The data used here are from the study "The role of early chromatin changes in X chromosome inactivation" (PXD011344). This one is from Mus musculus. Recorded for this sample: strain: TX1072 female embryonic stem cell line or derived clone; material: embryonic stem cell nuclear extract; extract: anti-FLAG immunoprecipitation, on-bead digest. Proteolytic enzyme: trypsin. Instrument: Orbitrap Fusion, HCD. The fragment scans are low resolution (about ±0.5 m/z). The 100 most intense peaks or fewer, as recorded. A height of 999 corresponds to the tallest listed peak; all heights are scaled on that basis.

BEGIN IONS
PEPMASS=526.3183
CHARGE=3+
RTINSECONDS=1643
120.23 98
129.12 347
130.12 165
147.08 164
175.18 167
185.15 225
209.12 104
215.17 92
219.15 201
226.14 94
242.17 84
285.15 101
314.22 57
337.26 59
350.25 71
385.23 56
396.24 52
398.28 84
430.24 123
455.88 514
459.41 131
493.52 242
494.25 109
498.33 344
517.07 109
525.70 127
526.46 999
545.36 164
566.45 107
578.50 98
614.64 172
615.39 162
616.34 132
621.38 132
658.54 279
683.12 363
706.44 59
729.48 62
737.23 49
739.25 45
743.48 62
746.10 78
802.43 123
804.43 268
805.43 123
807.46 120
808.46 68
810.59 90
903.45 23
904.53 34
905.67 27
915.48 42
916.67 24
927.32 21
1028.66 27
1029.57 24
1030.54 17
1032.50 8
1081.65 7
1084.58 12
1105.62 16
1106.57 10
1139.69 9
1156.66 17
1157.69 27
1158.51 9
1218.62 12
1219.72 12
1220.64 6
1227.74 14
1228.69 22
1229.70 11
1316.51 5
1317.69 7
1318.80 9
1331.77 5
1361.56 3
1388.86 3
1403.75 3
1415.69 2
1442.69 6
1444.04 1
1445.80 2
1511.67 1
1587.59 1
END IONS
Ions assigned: 147.08 y1 +K; 430.24 y4 +AVI; 545.36 y5 +D; 337.26 y6++ +K; 802.43 y7 +E; 915.48 y8 +L; 1028.66 y9 +I; 1156.66 y10 +Q; 1227.74 y11 +A; 614.64 y11++; 683.12 y12++ +H; 455.88 y12+++; 739.25 y13++ +L; 493.52 y13+++; 350.25 b3 +VLH; 904.53 b8; 1032.50 b9 +K; 517.07 b9++; 1218.62 b11 +DA; 1317.69 b12 +V; 129.12 y1-H2O; 242.17 y2-H2O; 185.15 a2; 916.67 y8 iso1; 1219.72 b11 iso1
Possible identities:
* VLHAQILEKDAVIK, probability 99%
Modifications: none; Monoisotopic mass: 1575.9348 Da; Intensity explained: 37%; Protein: Angiomotin-like protein 2 (Amotl2, Q8K371); Residues: 628-641; Species: Mus musculus; Stretches of unproven order: none